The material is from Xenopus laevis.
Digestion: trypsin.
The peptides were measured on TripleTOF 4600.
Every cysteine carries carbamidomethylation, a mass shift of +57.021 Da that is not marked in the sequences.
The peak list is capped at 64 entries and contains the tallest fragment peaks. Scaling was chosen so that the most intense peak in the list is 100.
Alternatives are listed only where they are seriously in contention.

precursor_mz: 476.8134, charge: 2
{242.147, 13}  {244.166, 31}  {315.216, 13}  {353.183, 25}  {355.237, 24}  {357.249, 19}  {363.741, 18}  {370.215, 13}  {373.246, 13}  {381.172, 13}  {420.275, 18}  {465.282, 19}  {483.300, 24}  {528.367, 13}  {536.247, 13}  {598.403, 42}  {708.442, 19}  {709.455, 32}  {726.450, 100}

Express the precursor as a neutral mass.
951.612 Da, where the mass equals 2 times (m/z − 1.00728).

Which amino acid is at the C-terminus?
Lysine [K].

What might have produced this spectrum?
IIQAGLIPK
Match confidence: almost certain

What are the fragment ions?
* 244.166 = y2
* 355.237 = b3
* 357.249 = y3
* 420.275 = y8++
* 465.282 = b5-H2O
* 483.300 = b5
* 598.403 = y6
* 709.455 = b7
* 726.450 = y7

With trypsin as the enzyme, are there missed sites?
No missed sites.

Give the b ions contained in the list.
b3, b5 and b7.

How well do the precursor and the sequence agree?
m/z calculated: 476.8131. Resulting error: +0.6 ppm.

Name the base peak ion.
The annotation at m/z 726.450 is y7, which stands for the last 7 residues (QAGLIPK), charge 1+.